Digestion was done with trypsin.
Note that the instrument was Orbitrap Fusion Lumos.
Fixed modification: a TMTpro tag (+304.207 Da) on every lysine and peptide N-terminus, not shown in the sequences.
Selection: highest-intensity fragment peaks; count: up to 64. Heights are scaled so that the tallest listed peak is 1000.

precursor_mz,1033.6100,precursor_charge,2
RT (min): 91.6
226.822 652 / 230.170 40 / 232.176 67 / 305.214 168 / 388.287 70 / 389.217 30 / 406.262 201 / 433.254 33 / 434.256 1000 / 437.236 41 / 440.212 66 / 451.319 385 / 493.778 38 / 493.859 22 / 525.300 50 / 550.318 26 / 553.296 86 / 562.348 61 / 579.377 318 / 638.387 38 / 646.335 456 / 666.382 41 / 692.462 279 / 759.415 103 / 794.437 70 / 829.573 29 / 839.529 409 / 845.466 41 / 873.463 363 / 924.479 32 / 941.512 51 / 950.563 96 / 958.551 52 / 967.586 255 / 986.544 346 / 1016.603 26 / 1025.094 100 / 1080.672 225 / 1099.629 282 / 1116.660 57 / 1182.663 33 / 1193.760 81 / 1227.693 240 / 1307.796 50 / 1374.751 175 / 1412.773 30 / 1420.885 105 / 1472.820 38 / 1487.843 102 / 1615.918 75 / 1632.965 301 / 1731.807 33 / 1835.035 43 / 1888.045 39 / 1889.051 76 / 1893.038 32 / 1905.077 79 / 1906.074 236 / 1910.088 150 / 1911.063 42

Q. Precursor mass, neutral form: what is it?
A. 2065.205 Da = 2 × (m/z − 1.00728).

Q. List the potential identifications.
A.
1) EPDLNLLQFLQK 99%

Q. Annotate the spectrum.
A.
m/z 451.319: y1
m/z 579.377: y2
m/z 692.462: y3
m/z 839.529: y4
m/z 967.586: y5
m/z 1080.672: y6
m/z 1193.760: y7
m/z 1307.796: y8
m/z 1420.885: y9
m/z 1632.965: y11
m/z 434.256: b1
m/z 646.335: b3
m/z 759.415: b4
m/z 873.463: b5
m/z 986.544: b6
m/z 1099.629: b7
m/z 1227.693: b8
m/z 1374.751: b9
m/z 1487.843: b10
m/z 562.348: y2-NH3
m/z 950.563: y5-NH3
m/z 406.262: a1
m/z 845.466: a5
m/z 958.551: a6
m/z 1025.094: precursor-NH3(2+)
m/z 389.217: int(LQF)
m/z 440.212: int(PDLN)
m/z 553.296: int(PDLNL)
m/z 666.382: int(PDLNLL)
m/z 305.214: tag ion

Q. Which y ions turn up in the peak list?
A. y1, y2, y3, y4, y5, y6, y7, y8, y9 and y11.

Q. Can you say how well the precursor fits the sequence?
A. Computed m/z 1033.6107, giving -0.7 ppm error.

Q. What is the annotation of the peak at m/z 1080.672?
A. The signal at m/z 1080.672 corresponds to y6, namely the last 6 residues (LQFLQK), charge 1+.